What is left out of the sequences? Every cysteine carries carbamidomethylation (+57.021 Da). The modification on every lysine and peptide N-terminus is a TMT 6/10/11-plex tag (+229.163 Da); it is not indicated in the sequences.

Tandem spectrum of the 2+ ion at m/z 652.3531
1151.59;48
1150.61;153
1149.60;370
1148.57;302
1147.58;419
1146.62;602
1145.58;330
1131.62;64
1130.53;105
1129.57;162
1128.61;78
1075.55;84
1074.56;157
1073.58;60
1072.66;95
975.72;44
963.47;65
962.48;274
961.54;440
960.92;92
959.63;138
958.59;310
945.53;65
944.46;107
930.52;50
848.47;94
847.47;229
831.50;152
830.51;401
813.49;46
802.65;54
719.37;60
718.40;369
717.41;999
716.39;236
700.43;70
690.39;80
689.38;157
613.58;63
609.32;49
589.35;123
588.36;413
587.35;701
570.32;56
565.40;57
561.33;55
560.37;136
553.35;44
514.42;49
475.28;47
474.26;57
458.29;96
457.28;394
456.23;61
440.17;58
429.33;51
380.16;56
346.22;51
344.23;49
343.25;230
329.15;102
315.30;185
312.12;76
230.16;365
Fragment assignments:
y3 +NGR	346.22
y4 +Q	474.26
y5 +L	587.35
y6 +E	716.39
y7 +M	847.47
y8 +N	961.54
b1 +L	343.25
b2 +N	457.28
b4 +ME	717.41
b5 +L	830.51
b6 +Q	958.59
b7 +N	1072.66
b8 +G	1129.57
y3-NH3	329.15
y4-H2O	456.23
y8-NH3	944.46
b2-NH3	440.17
b4-NH3	700.43
b5-NH3	813.49
a1	315.30
a2	429.33
a3	560.37
a4	689.38
a6	930.52
b2 isotope	458.29
b4 isotope	718.40
b5 isotope	831.50
y7 isotope	848.47
y8-NH3 isotope	945.53
b6 isotope	959.63
y8 isotope	962.48
b7 isotope	1073.58
b8 isotope	1130.53
Candidate: LNMELQNGR - confident
Formula: C51[13C]4H95N16[15N]O17S
Theoretical neutral mass: 1302.6917 Da
Backbone bonds with an ion: 8 of 8

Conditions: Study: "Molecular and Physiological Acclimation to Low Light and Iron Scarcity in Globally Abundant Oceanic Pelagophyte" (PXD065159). The origin of the sample is Pelagomonas calceolata. Sample conditions: strain: CCMP1756; material: cells; medium: Aquil synthetic seawater; mixed conditions: iron replete, deplete and resupply at high and low light, day and night, plus pooled reference; fraction: 9. The protease used was trypsin. The fragmentation method was CID, and the measurements were made on LTQ Orbitrap Velos. MS2 resolution: low (0.5 m/z tolerance).